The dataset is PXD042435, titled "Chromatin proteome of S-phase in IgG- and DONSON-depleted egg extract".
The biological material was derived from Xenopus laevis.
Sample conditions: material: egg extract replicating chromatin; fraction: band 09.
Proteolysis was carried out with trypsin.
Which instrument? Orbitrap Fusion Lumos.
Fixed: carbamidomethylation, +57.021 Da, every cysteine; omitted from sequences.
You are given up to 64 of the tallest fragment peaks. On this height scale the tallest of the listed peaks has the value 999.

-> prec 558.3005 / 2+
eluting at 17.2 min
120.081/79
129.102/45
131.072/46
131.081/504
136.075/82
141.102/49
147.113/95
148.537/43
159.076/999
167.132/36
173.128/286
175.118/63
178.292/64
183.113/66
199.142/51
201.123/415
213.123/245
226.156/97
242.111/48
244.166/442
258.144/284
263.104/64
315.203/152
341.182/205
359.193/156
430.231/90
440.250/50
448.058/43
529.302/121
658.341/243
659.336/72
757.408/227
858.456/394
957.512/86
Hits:
* SAVTVEVDAPK, 0.99
Modifications: none
Formula: C48H82N12O18
Calculated mass: 1114.5870 Da
Precursor mass error: -0.5 ppm
Share of listed intensity explained: 82%
Cleavages seen: 9 of 10
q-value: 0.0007
Observed mass: 1114.586 Da
What each peak is:
120.081/79 "?"
129.102/45 "y1-H2O"
131.072/46 "?"
131.081/504 "a2"
136.075/82 "?"
141.102/49 "?"
147.113/95 "y1"
148.537/43 "?"
159.076/999 "b2"
167.132/36 "?"
173.128/286 "internal VT-CO"
175.118/63 "?"
178.292/64 "?"
183.113/66 "internal VT-H2O"
199.142/51 "?"
201.123/415 "internal VT"
213.123/245 "?"
226.156/97 "y2-H2O"
242.111/48 "?"
244.166/442 "y2"
258.144/284 "b3"
263.104/64 "?"
315.203/152 "y3"
341.182/205 "b4-H2O"
359.193/156 "b4"
430.231/90 "y4"
440.250/50 "b5-H2O"
448.058/43 "?"
529.302/121 "y5"
658.341/243 "y6"
659.336/72 "?"
757.408/227 "y7"
858.456/394 "y8"
957.512/86 "?"